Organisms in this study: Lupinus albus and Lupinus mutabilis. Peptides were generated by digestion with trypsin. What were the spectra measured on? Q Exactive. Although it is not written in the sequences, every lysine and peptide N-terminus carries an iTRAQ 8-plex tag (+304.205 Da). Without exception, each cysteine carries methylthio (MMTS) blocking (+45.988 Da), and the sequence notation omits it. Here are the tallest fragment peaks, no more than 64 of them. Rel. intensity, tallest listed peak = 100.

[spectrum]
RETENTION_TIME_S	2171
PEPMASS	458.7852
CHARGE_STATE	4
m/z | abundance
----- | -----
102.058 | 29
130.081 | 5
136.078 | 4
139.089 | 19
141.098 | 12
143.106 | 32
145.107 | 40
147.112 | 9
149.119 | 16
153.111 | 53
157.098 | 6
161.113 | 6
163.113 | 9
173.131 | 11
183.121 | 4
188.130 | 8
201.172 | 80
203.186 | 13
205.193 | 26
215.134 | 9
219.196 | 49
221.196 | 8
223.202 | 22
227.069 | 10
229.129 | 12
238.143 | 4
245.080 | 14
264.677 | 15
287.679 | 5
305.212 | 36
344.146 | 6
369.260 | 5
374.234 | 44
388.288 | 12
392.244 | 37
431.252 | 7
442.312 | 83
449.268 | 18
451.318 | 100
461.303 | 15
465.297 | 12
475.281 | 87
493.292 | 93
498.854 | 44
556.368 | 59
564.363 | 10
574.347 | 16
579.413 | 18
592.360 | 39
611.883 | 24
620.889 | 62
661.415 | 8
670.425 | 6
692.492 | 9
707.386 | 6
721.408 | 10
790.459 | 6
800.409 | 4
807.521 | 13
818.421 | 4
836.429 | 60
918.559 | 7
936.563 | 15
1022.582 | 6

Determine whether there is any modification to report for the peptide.
No modification to report.

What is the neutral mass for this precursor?
The value is 1831.112 Da, the product of (m/z − 1.00728) and 4.

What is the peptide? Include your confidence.
MREDLKK (99%)

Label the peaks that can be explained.
305.212 intact tag
442.312 y2++
451.318 y1+
498.854 y3++
556.368 y4++
564.363 a2+
574.347 b2-H2O+
611.883 y5-H2O++
620.889 y5++
661.415 int(DLK)
790.459 int(EDLK)
836.429 b4+